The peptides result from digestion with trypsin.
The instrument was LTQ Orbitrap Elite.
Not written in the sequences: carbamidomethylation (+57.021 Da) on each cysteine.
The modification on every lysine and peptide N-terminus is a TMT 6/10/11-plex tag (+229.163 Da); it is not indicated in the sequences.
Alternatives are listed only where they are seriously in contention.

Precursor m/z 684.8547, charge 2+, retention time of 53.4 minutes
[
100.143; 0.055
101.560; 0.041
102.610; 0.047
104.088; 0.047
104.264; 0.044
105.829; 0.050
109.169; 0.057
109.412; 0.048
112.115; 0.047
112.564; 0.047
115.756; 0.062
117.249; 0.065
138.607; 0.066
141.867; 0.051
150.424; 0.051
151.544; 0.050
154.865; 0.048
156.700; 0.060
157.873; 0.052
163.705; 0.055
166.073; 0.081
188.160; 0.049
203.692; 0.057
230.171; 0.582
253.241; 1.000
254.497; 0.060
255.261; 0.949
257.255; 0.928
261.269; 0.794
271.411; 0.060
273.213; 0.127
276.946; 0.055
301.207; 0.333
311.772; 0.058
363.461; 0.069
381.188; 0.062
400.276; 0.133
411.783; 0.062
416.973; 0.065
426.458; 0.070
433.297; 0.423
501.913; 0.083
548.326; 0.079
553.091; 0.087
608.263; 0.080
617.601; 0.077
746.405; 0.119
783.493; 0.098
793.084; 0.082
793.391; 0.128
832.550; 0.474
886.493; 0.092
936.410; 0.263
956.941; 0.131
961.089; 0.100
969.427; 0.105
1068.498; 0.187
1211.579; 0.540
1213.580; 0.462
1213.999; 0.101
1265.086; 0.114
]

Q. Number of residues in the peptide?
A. It contains 8 residues.

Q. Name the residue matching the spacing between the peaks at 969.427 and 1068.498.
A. The residue mass of valine (V) is 99.068, which matches the gap of 99.071.

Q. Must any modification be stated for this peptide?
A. No reportable modification.

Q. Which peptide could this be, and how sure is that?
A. AVCCTDGK (0.95)

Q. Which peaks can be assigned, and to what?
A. {"230.171": "cleaved tag", "273.213": "a1", "301.207": "b1", "400.276": "b2", "433.297": "y2", "548.326": "y3", "936.410": "b6", "969.427": "y6", "1068.498": "y7"}

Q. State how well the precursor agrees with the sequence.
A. Calculated m/z: 684.8544; error: +0.4 ppm.